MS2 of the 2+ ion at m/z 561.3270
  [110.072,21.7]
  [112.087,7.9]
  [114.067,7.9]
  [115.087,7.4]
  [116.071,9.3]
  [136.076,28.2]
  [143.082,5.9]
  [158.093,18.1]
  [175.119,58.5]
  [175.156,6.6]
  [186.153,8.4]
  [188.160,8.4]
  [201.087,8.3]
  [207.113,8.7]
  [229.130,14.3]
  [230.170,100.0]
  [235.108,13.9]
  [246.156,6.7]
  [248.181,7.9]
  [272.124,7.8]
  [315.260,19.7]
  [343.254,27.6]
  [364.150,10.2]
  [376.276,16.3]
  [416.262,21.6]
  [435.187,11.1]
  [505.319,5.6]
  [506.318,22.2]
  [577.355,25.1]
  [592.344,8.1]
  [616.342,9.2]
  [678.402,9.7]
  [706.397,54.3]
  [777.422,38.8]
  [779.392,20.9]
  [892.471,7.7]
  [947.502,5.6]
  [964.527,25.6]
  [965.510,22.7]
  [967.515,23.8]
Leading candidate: [TMT6plex]-LYAEAVAR
Reliability: confident
Not ruled out: none in contention
PTMs: a TMT 6/10/11-plex tag on the N-terminus
Chemical formula: C48[13C]4H85N12[15N]O14
Protein: Phosphoglycerate kinase (pgk1, Q7ZV29)
Protein's organism: Danio rerio
Measured neutral mass: 1120.639 Da
Stretches of unproven order: A5-V6
Peak identities:
- 112.09: imm R-NH3
- 136.08: imm Y
- 158.09: y(1)-NH3
- 175.12: y(1)
- 201.09: int(AE)
- 207.11: int(YA-CO)
- 229.13: y(2)-NH3
- 230.17: tag ion
- 235.11: int(YA)
- 246.16: y(2)
- 272.12: int(AEA)
- 315.26: a(1)
- 343.25: b(1)
- 364.15: int(YAE)
- 416.26: y(4)
- 435.19: int(YAEA)
- 506.32: b(2)
- 577.36: b(3)
- 616.34: y(6)
- 678.40: a(4)
- 706.40: b(4)

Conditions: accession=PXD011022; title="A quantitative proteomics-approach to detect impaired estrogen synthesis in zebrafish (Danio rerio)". Material from Danio rerio was analysed. The sample: material: testis; time: 21 days exposure. Proteolysis: trypsin. Acquired on Q Exactive.